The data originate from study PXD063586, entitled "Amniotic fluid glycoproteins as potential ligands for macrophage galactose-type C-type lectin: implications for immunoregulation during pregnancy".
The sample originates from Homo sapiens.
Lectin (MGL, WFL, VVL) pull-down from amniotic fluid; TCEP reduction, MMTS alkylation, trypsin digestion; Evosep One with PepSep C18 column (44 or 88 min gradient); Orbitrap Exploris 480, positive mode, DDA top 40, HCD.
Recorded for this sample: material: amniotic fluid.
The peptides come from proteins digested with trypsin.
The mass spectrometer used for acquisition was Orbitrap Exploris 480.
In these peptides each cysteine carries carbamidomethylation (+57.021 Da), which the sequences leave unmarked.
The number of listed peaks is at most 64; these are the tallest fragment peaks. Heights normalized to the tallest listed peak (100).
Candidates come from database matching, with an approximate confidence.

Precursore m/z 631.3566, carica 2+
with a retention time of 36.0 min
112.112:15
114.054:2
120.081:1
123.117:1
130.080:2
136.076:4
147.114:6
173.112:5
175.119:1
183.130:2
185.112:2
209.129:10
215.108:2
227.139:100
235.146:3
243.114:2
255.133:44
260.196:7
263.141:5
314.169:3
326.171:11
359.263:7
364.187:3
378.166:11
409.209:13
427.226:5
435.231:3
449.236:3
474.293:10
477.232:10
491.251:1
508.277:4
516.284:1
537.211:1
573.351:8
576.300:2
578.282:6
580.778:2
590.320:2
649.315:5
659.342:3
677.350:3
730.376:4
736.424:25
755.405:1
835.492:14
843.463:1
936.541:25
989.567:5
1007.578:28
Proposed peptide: (+26.02)-DLATVYVDVLK (prob. 80%); or another sequence or form (prob. 20%)
Peak labels:
ion	m/z
a2	227.14
b2	255.13
y9	1007.58
y6	736.42
y8	936.54
y7	835.49
b4-18	409.21
YVD internal	378.17
b3	326.17
VYVD internal	477.23
y4	474.29
y2	260.20
y3	359.26
y1	147.11
y9-18	989.57
VY internal	263.14
immonium Y	136.08
b5-18	508.28
TVY internal	364.19
VY-28 internal	235.15
VDV internal	314.17
a1	114.05